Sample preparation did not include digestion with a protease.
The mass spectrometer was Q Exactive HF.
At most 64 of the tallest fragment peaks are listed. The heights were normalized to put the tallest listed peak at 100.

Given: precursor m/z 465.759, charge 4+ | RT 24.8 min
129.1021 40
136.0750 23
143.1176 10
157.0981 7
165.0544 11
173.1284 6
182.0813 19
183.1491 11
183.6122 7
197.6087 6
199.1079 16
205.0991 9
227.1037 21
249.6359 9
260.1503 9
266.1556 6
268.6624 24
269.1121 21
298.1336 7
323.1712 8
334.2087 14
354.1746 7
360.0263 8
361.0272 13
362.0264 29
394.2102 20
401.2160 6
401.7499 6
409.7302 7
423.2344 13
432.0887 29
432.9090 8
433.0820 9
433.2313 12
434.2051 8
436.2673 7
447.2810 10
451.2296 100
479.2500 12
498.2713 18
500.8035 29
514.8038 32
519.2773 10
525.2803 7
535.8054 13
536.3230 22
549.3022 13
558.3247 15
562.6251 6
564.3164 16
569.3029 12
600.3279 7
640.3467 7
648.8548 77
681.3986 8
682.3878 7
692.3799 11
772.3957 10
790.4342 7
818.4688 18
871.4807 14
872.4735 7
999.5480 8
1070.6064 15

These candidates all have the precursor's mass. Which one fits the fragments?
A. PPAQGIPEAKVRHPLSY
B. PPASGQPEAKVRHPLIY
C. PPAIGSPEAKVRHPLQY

(A)

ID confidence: 0.99
Matched peaks: immonium Y (136.08); y1 (182.08); y2 (269.11); int. PAQG (354.17); b4 (394.21); a5 (423.23); y11+++ (432.91); b5-NH3 (434.21); b5 (451.23); y4 (479.25); y9++ (535.81); b6 (564.32); y10++ (600.33); y11-NH3++ (640.35); y11++ (648.85); b13-H2O++ (682.39); y6 (772.40); y7 (871.48); y9 (1070.61)